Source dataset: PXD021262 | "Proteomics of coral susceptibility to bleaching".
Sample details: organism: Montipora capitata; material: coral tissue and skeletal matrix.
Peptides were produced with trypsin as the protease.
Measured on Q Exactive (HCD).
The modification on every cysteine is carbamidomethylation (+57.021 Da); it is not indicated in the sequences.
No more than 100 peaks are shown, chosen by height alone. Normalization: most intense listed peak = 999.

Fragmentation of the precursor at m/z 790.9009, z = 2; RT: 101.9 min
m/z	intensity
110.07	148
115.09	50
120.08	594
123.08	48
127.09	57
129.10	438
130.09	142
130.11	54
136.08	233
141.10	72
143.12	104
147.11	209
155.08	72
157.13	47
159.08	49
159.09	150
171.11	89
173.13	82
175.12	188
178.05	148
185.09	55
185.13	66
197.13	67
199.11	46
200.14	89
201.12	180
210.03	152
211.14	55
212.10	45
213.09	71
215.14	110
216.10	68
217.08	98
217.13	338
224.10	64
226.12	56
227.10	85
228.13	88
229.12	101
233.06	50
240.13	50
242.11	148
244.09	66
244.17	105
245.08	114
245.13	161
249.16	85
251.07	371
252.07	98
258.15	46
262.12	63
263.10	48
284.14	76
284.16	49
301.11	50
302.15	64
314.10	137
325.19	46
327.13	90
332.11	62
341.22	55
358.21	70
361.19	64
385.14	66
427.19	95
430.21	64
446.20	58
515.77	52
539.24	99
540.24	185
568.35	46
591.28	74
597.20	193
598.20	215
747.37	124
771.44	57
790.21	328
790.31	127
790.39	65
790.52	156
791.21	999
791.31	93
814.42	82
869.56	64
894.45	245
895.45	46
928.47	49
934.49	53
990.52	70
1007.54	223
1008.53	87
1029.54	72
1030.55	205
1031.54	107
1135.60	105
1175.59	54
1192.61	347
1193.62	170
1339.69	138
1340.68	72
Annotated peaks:
| m/z | ion |
|---|---|
| 591.28 | y5 |
| 747.37 | y6 +R |
| 894.45 | y7 +F |
| 1007.54 | y8 +L |
| 1135.60 | y9 +Q |
| 1192.61 | y10 +G |
| 1339.69 | y11 +F |
| 242.11 | b3 +SGP |
| 446.20 | b5 +FG |
| 990.52 | b9 |
| 361.19 | y3-H2O |
| 1175.59 | y10-NH3 |
| 224.10 | b3-H2O |
| 302.15 | GPF internal |
| 327.13 | PDN internal |
| 430.21 | PFGQ internal |
| 120.08 | imm(F) |
| 895.45 | y7 13C |
| 1008.53 | y8 13C |
| 1193.62 | y10 13C |
Peptide candidates:
- SGPFGQLFRPDNFV - 0.50
- SGPFGQIFRPDNFV - 0.50
Measured neutral mass: 1579.787 Da